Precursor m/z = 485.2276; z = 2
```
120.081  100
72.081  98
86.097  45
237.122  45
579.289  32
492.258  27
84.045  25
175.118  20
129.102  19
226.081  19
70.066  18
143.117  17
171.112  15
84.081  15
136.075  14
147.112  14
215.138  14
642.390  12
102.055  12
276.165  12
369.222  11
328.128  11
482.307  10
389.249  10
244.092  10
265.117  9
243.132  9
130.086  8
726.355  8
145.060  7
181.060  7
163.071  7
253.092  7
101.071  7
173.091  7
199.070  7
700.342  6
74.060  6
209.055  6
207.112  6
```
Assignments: y1 +R 175.118, y2 +T 276.165, y3 +L 389.249, y4 +C 492.258, y5 +S 579.289, y6 +F 726.355, b2 +EN 244.092, b2-H2O 226.081, a1 102.055, LT internal 215.138, imm. T 74.060, imm. E-H2O 84.045, imm. L/I 86.097, imm. F 120.081
Assignment: ENFSCLTR
Probability correct: 99%
Modifications: none
Molecular formula: C40H64N12O14S
Intensity explained: 46%
Bonds covered: 6 of 7
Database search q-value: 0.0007
Taxon: Homo sapiens
Precursor neutral mass: 968.441 Da
Order not fixed by the main ion series: E1-N2

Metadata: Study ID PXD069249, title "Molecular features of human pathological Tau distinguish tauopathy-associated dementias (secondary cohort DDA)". The sample was obtained from Homo sapiens. Experimental condition: material: brain tissue, Brodmann area 39; extract: sarkosyl-insoluble fraction; clinical group: progressive supranuclear palsy. The peptides result from digestion with trypsin. Fragmentation: HCD; instrument: Q Exactive HF.